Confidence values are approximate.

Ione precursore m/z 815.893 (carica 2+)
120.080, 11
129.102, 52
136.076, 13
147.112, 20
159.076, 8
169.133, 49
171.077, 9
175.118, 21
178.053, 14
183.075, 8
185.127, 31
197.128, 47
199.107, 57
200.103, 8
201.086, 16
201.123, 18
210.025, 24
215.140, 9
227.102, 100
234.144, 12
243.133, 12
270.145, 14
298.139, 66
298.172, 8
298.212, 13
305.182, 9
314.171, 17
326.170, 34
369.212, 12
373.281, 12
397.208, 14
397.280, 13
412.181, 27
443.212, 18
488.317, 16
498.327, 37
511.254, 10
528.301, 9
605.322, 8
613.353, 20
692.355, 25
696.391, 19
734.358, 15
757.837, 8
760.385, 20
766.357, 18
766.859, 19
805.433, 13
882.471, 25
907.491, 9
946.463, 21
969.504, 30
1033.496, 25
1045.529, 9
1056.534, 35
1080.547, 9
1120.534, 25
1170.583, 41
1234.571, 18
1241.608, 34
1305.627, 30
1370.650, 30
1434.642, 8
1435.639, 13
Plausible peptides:
- VPEANSSWM(ox)DTVIR(+10): almost certain, 99%
Modified residues: oxidation on M9 and a heavy SILAC label on R14; Intensity explained: 58%; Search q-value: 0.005; From protein: Dihydrolipoyllysine-residue acetyltransferase component of pyruvate dehydrogenase complex, mitochondrial (Dlat, Q8BMF4)
Ions assigned:
169.133 → a2
185.127 → y1
197.128 → b2
298.139 → internal PEA
298.172 → a3
298.212 → y2
326.170 → b3
369.212 → a4
397.208 → b4
397.280 → y3
412.181 → internal PEAN
498.327 → y4
511.254 → b5
613.353 → y5
696.391 → y6-64
734.358 → y13-64^2
757.837 → y13-17^2
760.385 → y6
766.357 → y13^2
766.859 → y13^2 isotope
882.471 → y7-64
946.463 → y7
969.504 → y8-64
1033.496 → y8
1056.534 → y9-64
1120.534 → y9
1170.583 → y10-64
1234.571 → y10
1241.608 → y11-64
1305.627 → y11
1370.650 → y12-64
1434.642 → y12
1435.639 → y12 isotope

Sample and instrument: Sample: Mus musculus. Recorded for this sample: strain: C2C12; material: differentiated myotubes, mitochondrial fraction; treatment: pulsed SILAC heavy arginine and lysine; time: 6 hours labelling. Digested with trypsin. The spectra come from Q Exactive, and fragmentation was by HCD.